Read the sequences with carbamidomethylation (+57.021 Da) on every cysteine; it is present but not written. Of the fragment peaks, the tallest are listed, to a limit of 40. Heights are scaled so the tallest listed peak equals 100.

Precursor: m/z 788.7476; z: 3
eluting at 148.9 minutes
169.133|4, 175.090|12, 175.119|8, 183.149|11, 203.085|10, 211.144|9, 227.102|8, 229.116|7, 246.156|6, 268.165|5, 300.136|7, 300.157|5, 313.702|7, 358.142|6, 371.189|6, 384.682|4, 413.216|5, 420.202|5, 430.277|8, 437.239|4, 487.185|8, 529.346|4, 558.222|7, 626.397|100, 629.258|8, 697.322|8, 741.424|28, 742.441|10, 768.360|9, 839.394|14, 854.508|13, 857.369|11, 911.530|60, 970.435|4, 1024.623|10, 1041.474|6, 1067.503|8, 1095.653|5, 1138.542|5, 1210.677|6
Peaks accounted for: 175.119 is y(1), 246.156 is y(2), 430.277 is y(4), 529.346 is y(5), 626.397 is y(6), 313.702 is y(6)^2, 741.424 is y(7), 854.508 is y(8), 911.530 is y(9), 1024.623 is y(10), 1095.653 is y(11), 1210.677 is y(12), 203.085 is b(2), 300.136 is b(3), 970.435 is b(9), 1041.474 is b(10), 175.090 is a(2), 183.149 is int PL-CO, 211.144 is int PL, 227.102 is int PE, 229.116 is int LD, 268.165 is int PVA, 300.157 is int ALD, 358.142 is int PEM, 371.189 is int AALD, 437.239 is int PLPE, 487.185 is int PEME, 558.222 is int PEMEA, 629.258 is int PEMEAA, 697.322 is int PLPEME
Possible identities:
1) AMPLPEMEAALDALGLDPVALAR [98%]
Share of listed intensity explained: 84% | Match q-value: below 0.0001 | Protein's organism: Ruegeria pomeroyi | Observed mass: 2363.221 Da | Order not fixed by the main ion series: A1-M2, L4-A9, A20-L21

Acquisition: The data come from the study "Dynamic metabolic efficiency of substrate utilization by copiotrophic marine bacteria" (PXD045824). Species in the dataset: Alteromonas macleodii and Ruegeria pomeroyi DSS-3. Sample conditions: strain: DSS-3; material: cells; medium: acetate. Proteolysis: trypsin. Instrument | Orbitrap Fusion.